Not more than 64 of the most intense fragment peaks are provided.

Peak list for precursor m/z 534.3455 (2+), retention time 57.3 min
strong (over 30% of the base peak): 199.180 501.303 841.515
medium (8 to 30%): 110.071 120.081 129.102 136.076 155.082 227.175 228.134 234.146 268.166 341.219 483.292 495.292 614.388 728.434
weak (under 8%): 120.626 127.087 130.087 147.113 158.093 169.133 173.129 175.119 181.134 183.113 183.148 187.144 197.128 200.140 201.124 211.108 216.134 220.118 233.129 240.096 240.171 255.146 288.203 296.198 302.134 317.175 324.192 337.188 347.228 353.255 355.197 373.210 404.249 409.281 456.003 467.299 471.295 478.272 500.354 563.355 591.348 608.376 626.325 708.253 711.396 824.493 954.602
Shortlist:
- IILNLPGISK: 99%
Error: +1.3 ppm
Matched intensity: 79%
Cleavages seen: 9 of 9
Source protein: Vesicle transport protein GOT1B (412806, A0A7M7R693)
Protein positions: 117-126
Species: Apis mellifera
Measured neutral mass: 1066.676 Da
Assignments:
147.113 y1
234.146 y2
347.228 y3
404.249 y4
501.303 y5
614.388 y6
728.434 y7
841.515 y8
954.602 y9
227.175 b2
129.102 y1-H2O
130.087 y1-NH3
216.134 y2-H2O
483.292 y5-H2O
711.396 y7-NH3
824.493 y8-NH3
199.180 a2
127.087 int. PG-CO
155.082 int. PG
173.129 int. IS-CO
183.113 int. IS-H2O
200.140 int. LN-CO
201.124 int. IS
228.134 int. LN
268.166 int. LPG
341.219 int. ILN
355.197 int. PGIS

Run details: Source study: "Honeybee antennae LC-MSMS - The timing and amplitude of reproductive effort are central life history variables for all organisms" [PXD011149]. The biological material was derived from Apis mellifera. The enzyme used for digestion was trypsin. The peptides were measured on Q Exactive.